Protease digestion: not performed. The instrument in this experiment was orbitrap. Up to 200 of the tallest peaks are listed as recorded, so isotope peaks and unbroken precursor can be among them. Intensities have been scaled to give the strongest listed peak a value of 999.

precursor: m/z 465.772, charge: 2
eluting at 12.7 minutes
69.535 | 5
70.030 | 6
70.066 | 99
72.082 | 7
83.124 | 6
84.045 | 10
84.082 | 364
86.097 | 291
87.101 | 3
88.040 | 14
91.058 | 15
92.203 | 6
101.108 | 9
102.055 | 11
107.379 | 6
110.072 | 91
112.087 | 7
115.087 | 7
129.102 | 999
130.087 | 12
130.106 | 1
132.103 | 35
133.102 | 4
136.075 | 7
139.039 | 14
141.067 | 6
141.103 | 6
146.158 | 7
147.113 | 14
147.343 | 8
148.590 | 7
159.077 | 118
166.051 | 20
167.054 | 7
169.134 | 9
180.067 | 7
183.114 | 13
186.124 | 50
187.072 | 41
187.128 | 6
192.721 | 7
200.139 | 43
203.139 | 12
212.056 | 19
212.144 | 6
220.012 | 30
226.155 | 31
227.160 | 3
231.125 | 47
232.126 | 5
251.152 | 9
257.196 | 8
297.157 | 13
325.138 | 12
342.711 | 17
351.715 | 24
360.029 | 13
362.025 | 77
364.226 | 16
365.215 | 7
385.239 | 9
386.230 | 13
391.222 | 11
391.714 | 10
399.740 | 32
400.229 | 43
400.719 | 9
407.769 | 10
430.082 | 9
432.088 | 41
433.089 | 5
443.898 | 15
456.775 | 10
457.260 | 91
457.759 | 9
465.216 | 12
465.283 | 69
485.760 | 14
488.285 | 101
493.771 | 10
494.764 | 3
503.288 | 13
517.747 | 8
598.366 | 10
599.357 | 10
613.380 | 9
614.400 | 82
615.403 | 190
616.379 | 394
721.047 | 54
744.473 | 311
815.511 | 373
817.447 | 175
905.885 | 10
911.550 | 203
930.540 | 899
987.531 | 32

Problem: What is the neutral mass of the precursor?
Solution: (m/z − 1.00728) × 2 = 929.529 Da.

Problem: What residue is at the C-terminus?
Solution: L/I = leucine or isoleucine.

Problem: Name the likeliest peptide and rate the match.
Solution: DAKKREAL (confidence 99%)

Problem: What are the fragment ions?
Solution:
84.045 → imm(E-H2O)
84.082 → imm(K-NH3)
86.097 → imm(L/I)
87.101 → imm(L/I) iso1
88.040 → a1
101.108 → imm(K)
102.055 → imm(E)
112.087 → imm(R-NH3)
132.103 → y1
159.077 → a2
187.072 → b2
203.139 → y2
297.157 → b3-H2O
364.226 → y6-NH3²⁺
391.222 → b7-H2O²⁺
391.714 → b7-NH3²⁺
400.229 → b7²⁺
457.260 → precursor-NH3²⁺
457.759 → precursor-NH3²⁺ iso1
488.285 → y4
598.366 → y5-H2O
599.357 → b5
616.379 → y5
744.473 → y6
815.511 → y7
930.540 → precursor

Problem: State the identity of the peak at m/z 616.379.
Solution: m/z: 616.379 | Ion: y5 | Description: the last 5 residues (KREAL), charge 1+

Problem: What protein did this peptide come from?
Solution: N-lysine methyltransferase KMT5A (KMT5A, Q9NQR1), residues 295 to 302.